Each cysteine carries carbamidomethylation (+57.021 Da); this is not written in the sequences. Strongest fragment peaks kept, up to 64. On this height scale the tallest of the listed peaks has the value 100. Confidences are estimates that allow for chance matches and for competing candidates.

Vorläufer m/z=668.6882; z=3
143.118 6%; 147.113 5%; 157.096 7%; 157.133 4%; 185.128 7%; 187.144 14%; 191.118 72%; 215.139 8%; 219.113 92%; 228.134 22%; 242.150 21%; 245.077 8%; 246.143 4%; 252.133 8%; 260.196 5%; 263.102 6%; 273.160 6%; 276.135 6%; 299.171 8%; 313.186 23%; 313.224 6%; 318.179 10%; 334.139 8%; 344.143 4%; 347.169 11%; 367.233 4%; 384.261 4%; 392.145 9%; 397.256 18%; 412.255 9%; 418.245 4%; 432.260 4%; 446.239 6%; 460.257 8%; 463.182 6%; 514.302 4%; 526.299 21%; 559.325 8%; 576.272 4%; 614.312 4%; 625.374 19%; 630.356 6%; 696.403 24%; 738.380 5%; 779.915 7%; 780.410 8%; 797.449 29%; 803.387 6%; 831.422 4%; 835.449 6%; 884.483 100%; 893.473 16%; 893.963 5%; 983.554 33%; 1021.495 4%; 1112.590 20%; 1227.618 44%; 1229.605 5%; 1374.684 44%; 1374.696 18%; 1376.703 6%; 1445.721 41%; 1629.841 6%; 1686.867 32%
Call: FAVGALAFDEVSTAVEHLK
Reliability: secure
Molecular formula: C92H142N22O28 | Calculated monoisotopic mass: 2003.0364 Da | Precursor mass error: +3.2 ppm | Intensity explained: 81% | Bond coverage: 17 of 18 | Measured neutral mass: 2003.043 Da | Order taken from the database: F1-A2
Fragment assignments: y1 at 147.11; y2 at 260.20; y3 at 397.26; y4 at 526.30; y5 at 625.37; y5++ at 313.19; y6 at 696.40; y7 at 797.45; y8 at 884.48; y9 at 983.55; y10 at 1112.59; y11 at 1227.62; y11++ at 614.31; y12 at 1374.70; y13 at 1445.72; y14++ at 779.92; y15 at 1629.84; y16 at 1686.87; y17++ at 893.47; b2 at 219.11; b3 at 318.18; b5 at 446.24; b6 at 559.33; b7 at 630.36; b10 at 1021.50; a2 at 191.12; a5 at 418.25; internal VG at 157.10; internal AL-CO at 157.13; internal AL at 185.13; internal AVG at 228.13; internal GAL at 242.15; internal DE at 245.08; internal FD at 263.10; internal AVGA at 299.17; internal AFD at 334.14; internal DEV at 344.14; internal FDE at 392.15; internal AFDE at 463.18; y14++ isotope at 780.41

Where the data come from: Sampled organism(s): Arabidopsis thaliana. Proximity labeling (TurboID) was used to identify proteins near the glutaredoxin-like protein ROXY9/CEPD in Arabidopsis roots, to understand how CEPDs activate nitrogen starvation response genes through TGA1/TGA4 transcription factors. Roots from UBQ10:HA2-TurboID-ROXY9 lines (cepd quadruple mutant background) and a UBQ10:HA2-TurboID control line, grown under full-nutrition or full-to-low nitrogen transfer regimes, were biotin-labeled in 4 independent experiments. The sample: strain: Col-0; material: root; treatment: biotin 150 µM, 1 h; extract: streptavidin pull-down of biotinylated proteins. The digest was prepared with trypsin. What were the spectra measured on? Q Exactive HF. The peak lists were processed by MaxQuant, which moves fragments of known charge to their 1+ m/z.